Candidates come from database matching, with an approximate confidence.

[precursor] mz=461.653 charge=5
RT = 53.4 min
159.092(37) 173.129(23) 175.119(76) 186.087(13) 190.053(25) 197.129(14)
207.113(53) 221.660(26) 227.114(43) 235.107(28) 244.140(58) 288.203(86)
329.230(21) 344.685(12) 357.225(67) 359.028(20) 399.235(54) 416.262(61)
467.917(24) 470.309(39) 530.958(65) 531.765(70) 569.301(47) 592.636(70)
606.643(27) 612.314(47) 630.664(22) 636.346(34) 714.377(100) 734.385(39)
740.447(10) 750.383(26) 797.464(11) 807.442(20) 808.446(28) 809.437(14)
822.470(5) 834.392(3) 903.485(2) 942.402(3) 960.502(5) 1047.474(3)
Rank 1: SRLLEDFRNNRYPNLQLR 0.99
Mods: none
Formula: C100H162N34O29
Calculated mass: 2303.2247 Da
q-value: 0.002
Protein match: Pumilio homolog 1 (Pum1, Q80U78)
Organism: Mus musculus
Observed mass: 2303.229 Da
Assignments: y1 at 175.119; b2-17 at 227.114; b2 at 244.140; y2 at 288.203; a3 at 329.230; b3 at 357.225; y3-17 at 399.235; y3 at 416.262; b11(3+) at 467.917; b4 at 470.309; y12(3+) at 530.958; y13(3+) at 569.301; b14(3+) at 592.636; y14(3+) at 612.314; b6 at 714.377; y6 at 740.447

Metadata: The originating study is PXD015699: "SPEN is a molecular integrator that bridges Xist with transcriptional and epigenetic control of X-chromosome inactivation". Species sampled: Mus musculus. Recorded for this sample: material: nuclear extract; extract: GFP-trap immunoprecipitate. The protease here was trypsin. Spectra were acquired by HCD fragmentation; the instrument was Q Exactive HF-X.